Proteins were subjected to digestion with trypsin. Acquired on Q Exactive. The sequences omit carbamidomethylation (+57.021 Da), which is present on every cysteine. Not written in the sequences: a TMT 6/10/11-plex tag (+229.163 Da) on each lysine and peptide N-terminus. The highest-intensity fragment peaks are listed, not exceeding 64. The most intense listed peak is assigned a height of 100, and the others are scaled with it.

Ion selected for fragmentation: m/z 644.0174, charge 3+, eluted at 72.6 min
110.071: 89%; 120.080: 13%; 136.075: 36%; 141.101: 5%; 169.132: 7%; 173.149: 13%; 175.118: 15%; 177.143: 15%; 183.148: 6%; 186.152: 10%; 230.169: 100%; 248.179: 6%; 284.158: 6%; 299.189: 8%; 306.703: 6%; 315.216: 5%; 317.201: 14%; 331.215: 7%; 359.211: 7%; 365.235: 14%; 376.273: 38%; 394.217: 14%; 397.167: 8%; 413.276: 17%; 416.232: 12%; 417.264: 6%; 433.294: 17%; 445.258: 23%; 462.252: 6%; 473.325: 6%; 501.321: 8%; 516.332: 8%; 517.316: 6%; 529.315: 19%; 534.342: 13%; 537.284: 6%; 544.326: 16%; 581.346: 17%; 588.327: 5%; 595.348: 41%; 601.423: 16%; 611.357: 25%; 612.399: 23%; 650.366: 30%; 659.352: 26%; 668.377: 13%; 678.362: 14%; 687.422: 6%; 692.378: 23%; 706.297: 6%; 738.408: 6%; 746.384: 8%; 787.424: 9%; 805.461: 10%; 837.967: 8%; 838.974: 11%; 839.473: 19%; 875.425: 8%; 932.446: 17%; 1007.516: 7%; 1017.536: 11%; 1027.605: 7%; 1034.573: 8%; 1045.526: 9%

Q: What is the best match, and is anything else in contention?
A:
#1 EGLYLSDT(ph)LPRK | 0.98

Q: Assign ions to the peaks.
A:
ion	m/z
y(1)	376.273
y(3)++	315.216
b(1)	359.211
b(2)	416.232
b(3)	529.315
b(4)	692.378
b(5)	805.461
b(7)	1007.516
y(3)-NH3	612.399
y(3)-NH3++	306.703
y(5)-H3PO4++	413.276
y(7)-H3PO4	1027.605
a(1)	331.215
a(3)	501.321
precursor-H3PO4+++	611.357
imm Y	136.075
tag ion	230.169

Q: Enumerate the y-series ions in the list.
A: y1 and y3.

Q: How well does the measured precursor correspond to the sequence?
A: Using the theoretical m/z of 644.0199, one obtains an error of -3.9 ppm.

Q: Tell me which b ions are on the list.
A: b1, b2, b3, b4, b5 and b7.

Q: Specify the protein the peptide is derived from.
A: Pleckstrin homology-like domain family B member 2 (PHLDB2, Q86SQ0), residues 891 to 902.